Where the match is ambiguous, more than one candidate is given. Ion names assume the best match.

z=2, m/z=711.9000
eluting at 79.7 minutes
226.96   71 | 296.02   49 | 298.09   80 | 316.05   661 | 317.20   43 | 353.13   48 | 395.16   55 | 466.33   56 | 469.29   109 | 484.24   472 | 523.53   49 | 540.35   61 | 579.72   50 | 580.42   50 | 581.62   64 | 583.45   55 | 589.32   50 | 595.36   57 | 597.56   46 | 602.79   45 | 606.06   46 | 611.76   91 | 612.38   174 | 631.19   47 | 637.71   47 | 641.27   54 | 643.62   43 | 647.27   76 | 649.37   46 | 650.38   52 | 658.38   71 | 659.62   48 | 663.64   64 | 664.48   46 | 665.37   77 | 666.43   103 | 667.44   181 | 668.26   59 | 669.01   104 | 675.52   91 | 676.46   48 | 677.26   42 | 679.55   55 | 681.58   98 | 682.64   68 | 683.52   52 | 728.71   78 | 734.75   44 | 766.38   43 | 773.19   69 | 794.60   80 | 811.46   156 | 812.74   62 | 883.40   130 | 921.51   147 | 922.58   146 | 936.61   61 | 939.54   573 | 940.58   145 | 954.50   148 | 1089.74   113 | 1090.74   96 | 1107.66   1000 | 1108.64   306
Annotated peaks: 316.05 y3 | 484.24 y5 | 612.38 y6 | 883.40 y9 | 954.50 y10 | 469.29 b4 | 540.35 b5 | 811.46 b8 | 939.54 b9 | 1107.66 b11 | 667.44 b13++ | 580.42 b6-NH3 | 921.51 b9-H2O | 1089.74 b11-H2O | 940.58 b9 isotope | 1090.74 b11-H2O isotope | 1108.64 b11 isotope
Proposed peptide: LLAK[+43.0058]AGLTQPAPEA
P(correct): 0.85
Other contenders: another sequence or form (confidence 0.15)
Modifications: carbamylation on K4; Formula: C63H107N17O20; Calculated mass: 1421.7878 Da; Cleavages seen: 6 of 13; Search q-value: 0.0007

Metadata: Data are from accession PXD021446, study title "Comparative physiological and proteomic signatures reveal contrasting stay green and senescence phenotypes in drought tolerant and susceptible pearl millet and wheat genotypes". Species in the dataset: Triticum aestivum and [Pennisetum] glaucum subsp. monodii. Sample conditions: extract: total protein, SDS-PAGE pre-fractionated, in-gel tryptic digest. Digestion of the proteins employed trypsin. Spectra were recorded on LTQ Orbitrap Elite using CID fragmentation. Fragment tolerance: 0.5 m/z.